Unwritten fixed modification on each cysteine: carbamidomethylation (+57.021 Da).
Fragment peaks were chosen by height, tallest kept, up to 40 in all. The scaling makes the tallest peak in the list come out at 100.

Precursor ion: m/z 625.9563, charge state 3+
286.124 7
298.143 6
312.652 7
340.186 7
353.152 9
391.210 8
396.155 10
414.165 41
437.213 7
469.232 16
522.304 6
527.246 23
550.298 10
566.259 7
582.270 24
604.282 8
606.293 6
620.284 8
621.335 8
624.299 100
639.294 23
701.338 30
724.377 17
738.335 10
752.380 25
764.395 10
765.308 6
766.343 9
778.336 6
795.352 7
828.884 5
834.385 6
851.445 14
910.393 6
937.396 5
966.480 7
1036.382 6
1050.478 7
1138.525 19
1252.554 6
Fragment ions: y3 (414.165), y4 (527.246), y5 (624.299), y5 2+ (312.652), y6 (738.335), y7 (795.352), y8 (910.393), b5 (582.270), b6 (639.294), b7 (752.380), b8 (851.445), b9 (966.480), b11 (1138.525), b12 (1252.554), y3-H2O (396.155), y5-H2O (606.293), y7-NH3 (778.336), y15-NH3 2+ (828.884), a7 (724.377), p-NH3 3+ (620.284), internal PIE (340.186), internal IEHG (437.213), internal PIEE (469.232)
Best candidate: AMIEHGLVDDGNPIEEH - 99%
Modified residues: none | Formula: C79H122N22O29S | Error: +0.1 ppm | Matched intensity: 73% | Bond coverage: 10 of 16 | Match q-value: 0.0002 | Precursor neutral mass: 1874.847 Da | Residues the ladder does not order: A1-H5, E15-H17

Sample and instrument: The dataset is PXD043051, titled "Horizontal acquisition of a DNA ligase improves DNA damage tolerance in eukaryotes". Source species: Adineta vaga. Conditions of this sample: material: whole animal soluble protein extract. Protease used: trypsin. Note that the instrument was timsTOF Pro.